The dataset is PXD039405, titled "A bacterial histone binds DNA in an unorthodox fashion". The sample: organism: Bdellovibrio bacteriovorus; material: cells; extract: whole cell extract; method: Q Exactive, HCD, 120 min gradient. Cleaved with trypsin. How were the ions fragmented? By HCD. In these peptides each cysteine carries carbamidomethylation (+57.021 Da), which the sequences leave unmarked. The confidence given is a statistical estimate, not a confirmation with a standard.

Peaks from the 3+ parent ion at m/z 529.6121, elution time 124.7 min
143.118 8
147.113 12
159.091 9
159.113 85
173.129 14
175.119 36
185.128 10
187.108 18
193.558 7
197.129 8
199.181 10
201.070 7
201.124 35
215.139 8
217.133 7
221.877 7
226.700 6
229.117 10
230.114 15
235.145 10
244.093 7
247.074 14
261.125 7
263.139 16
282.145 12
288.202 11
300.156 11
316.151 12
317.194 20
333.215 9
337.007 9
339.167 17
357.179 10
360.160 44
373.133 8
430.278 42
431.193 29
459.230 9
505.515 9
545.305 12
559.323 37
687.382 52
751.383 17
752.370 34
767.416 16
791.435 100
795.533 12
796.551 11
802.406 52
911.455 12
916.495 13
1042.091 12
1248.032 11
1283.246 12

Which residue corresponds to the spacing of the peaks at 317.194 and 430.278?
gap=113.084; residue=leucine or isoleucine (L/I); residue mass=113.084

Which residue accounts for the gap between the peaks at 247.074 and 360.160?
With a residue mass of 113.084, leucine or isoleucine (L/I) matches the gap of 113.086.

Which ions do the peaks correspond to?
ion	m/z
y1	175.119
y3	317.194
y4	430.278
y5	559.323
y6	687.382
y7	802.406
b2	247.074
b3	360.160
b4	431.193
b7-H2O	767.416
int(DLA)	300.156
int(QID)	357.179
int(DQE)	373.133

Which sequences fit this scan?
MDLAIQIDQEIAAR
How sure: 85%
Not ruled out: MDLAIQLDQEIAAR (10%)
Leucine and isoleucine cannot be told apart here.

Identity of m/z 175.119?
The ion y1 gives the peak at m/z 175.119; it corresponds to the last residue (R), charge 1+.

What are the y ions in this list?
y1, y3, y4, y5, y6 and y7.

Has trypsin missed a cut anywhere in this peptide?
It has none.